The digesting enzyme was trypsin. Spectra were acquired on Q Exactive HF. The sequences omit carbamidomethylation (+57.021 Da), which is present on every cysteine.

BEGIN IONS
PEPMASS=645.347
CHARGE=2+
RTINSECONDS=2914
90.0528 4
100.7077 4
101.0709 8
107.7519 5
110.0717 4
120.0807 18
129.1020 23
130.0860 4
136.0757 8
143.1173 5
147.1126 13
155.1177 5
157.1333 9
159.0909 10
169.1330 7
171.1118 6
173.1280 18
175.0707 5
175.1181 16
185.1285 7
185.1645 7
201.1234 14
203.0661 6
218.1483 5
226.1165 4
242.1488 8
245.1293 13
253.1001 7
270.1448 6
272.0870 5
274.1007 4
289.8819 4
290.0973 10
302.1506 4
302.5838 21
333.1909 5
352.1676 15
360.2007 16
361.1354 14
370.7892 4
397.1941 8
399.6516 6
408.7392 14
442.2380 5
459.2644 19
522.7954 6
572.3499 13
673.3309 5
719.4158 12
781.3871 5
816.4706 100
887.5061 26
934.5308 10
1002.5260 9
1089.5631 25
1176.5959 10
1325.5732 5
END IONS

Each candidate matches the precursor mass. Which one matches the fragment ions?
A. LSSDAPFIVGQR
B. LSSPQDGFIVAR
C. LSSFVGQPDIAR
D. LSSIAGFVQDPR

Best fit: A
The counts of b and y ions that match are 12 for A, 5 for B, 5 for C and 5 for D.

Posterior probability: 0.99
Peak identities: 816.4706 -> y7; 887.5061 -> y8; 1089.5631 -> y10; 459.2644 -> y4; 173.1280 -> a2; 120.0807 -> Imm-F; 360.2007 -> y3; 175.1181 -> y1; 408.7392 -> y7(2+); 201.1234 -> b2; 361.1354 -> SSDA internal; 572.3499 -> y5; 245.1293 -> PF internal; 719.4158 -> y6; 290.0973 -> SSD internal; 1176.5959 -> y11; 1002.5260 -> y9; 101.0709 -> Imm-Q; 203.0661 -> SD internal; 270.1448 -> b3-H2O; 272.0870 -> SSD-H2O internal; 442.2380 -> y4-NH3; 175.0707 -> SS internal; 274.1007 -> SDA internal